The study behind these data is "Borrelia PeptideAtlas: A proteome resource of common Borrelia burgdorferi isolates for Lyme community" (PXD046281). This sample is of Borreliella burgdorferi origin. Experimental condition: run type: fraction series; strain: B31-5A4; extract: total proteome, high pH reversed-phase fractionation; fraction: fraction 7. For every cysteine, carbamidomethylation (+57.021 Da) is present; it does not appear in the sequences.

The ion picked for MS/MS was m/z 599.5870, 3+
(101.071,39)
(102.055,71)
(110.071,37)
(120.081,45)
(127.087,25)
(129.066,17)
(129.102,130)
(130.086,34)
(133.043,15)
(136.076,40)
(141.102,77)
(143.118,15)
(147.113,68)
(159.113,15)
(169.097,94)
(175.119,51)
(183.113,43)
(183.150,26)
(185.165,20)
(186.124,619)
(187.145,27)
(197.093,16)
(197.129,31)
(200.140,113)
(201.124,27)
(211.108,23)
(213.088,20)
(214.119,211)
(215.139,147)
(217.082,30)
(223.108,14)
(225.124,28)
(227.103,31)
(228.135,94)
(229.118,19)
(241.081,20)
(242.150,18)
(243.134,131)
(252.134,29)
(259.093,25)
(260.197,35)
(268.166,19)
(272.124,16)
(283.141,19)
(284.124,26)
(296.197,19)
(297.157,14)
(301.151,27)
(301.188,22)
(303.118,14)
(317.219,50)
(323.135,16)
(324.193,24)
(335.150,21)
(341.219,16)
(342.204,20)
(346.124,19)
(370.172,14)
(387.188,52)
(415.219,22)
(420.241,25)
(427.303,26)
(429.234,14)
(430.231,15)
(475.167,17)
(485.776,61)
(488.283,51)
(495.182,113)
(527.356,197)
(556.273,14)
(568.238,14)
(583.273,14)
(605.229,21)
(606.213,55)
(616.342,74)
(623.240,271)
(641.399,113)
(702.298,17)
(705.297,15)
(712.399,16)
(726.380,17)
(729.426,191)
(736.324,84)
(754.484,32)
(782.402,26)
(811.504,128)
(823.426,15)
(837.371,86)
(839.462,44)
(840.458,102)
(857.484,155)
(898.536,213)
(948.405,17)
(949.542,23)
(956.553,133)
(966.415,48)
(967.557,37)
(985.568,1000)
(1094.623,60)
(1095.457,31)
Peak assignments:
y1: 175.12
y2: 335.15
y3: 495.18
y4: 623.24
y5: 736.32
y6: 837.37
y7: 966.42
y8: 1095.46
b2: 228.14
b6: 702.30
y4-H2O: 605.23
y4-NH3: 606.21
y7-H2O: 948.41
b2-NH3: 211.11
a2: 200.14
a3: 301.19
Q immonium: 101.07
E immonium: 102.06
C(cam) immonium: 133.04
Suggested sequence: NLTDEEEETLQCCR
Reliability: 0.99
Modified residues: only the fixed ones
Formula: C69H113N21O31S2
Precursor mass error: +2.2 ppm
Intensity explained: 18%
Cleavages seen: 9 of 13
Observed mass: 1795.739 Da